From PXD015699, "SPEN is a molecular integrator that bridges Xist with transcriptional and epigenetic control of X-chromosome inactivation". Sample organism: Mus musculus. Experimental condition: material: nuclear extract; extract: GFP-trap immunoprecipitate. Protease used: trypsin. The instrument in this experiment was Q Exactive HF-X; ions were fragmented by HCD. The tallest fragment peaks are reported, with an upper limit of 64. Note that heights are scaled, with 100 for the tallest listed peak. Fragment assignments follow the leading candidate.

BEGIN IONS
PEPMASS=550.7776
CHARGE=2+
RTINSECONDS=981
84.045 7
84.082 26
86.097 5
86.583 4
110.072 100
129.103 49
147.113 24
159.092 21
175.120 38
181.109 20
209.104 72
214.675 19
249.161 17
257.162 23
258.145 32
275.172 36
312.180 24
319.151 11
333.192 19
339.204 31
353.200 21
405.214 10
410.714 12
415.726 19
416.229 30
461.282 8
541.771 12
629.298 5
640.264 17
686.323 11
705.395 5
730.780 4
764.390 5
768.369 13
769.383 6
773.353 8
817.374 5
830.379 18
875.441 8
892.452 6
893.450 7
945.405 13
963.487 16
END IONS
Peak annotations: 84.045 (immonium Q-NH3), 84.082 (immonium K-NH3), 110.072 (immonium H), 129.103 (y1-H2O), 147.113 (y1), 159.092 (immonium W), 181.109 (a2), 209.104 (b2), 319.151 (b3-H2O), 333.192 (y2), 461.282 (y3), 541.771 (prec-H2O^2+), 640.264 (b6), 764.390 (y6), 768.369 (b7), 875.441 (y7-NH3), 892.452 (y7), 893.450 (y7 13C), 963.487 (y8)
Leading candidate: HAQTSDKWK (0.99)
Modified residues: none
Elemental formula: C48H73N15O15
Theoretical neutral mass: 1099.5411 Da
Precursor mass error: -0.4 ppm
Bond coverage: 6 of 8
Protein match: Nucleolar complex protein 4 homolog (Noc4l, Q8BHY2)
Residues: 233-241
Neutral mass: 1099.541 Da